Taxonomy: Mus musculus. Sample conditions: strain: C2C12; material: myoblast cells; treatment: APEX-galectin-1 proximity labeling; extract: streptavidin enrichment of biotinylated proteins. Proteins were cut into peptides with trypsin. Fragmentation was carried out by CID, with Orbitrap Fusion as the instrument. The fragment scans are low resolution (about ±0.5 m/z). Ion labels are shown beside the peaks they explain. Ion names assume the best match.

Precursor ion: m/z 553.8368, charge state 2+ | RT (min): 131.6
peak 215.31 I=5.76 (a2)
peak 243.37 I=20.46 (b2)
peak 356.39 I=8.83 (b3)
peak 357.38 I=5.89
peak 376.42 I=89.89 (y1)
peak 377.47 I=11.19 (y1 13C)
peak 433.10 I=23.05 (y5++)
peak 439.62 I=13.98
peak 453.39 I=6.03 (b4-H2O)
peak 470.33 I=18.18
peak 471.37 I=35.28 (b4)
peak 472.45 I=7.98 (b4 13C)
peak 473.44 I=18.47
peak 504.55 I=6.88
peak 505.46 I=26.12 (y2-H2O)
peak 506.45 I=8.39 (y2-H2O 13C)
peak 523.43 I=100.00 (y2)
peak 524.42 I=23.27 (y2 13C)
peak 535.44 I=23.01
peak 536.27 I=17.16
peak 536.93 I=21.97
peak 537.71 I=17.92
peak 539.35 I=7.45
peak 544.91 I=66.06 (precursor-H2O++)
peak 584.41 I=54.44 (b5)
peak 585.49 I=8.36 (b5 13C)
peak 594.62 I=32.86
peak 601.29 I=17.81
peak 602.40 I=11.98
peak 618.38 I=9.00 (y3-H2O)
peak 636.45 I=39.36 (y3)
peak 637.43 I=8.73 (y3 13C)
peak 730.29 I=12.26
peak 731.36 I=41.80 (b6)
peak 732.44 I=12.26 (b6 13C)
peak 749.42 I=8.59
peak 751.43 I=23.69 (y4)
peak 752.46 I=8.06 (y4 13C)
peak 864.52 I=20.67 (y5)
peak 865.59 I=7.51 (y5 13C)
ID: LEIDLFK[TMT6plex]
Confidence: 98%
Next best: -
PTMs: a TMT 6/10/11-plex tag on K7
Calculated monoisotopic mass: 1105.6586 Da
Error: +0.4 ppm
Share of listed intensity explained: 74%
Backbone bonds with an ion: 5 of 6
Neutral mass: 1105.659 Da
Residues the ladder does not order: L1-E2